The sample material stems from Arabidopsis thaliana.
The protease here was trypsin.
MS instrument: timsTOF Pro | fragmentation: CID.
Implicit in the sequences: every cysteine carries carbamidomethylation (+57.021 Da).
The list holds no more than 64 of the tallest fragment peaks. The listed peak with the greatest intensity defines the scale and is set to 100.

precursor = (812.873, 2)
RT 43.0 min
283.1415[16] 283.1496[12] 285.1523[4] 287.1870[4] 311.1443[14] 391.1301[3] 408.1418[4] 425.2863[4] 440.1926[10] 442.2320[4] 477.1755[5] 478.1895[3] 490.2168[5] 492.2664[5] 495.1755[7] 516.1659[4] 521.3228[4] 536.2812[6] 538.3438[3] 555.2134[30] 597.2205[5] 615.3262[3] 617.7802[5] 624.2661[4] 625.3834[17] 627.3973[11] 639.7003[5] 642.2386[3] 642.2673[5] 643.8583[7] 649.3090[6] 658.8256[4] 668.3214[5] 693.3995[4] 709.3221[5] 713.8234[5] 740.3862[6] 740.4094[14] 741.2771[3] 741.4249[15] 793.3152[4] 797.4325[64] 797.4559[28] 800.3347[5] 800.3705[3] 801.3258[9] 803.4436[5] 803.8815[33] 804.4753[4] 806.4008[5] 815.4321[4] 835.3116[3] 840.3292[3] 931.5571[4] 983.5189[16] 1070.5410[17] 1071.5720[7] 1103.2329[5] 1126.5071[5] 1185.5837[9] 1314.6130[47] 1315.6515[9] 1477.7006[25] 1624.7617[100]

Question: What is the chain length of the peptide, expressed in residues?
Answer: A total of 13 residues.

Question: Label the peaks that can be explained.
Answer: y4 = 538.3438, y5 +S = 625.3834, y6 +D = 740.4094, y7 +G = 797.4325, y8 +W = 983.5189, y8++ = 492.2664, y9 +S = 1070.5410, y10 +D = 1185.5837, y11 +E = 1314.6130, y12 +Y = 1477.7006, b2 +FY = 311.1443, b3 +E = 440.1926, b4 +D = 555.2134, b5 +S = 642.2386, y4-NH3 = 521.3228, y11-NH3++ = 649.3090, a2 = 283.1415, prec-H2O++ = 803.8815, prec = 1624.7617, internal YED = 408.1418, internal YEDS = 495.1755

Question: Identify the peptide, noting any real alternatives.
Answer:
- FYEDSWGDSLHLR (99%)

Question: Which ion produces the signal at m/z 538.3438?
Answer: The identity of the m/z 538.3438 peak is y4: the last 4 residues (LHLR), charge 1+.

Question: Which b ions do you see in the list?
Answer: b2, b3, b4 and b5.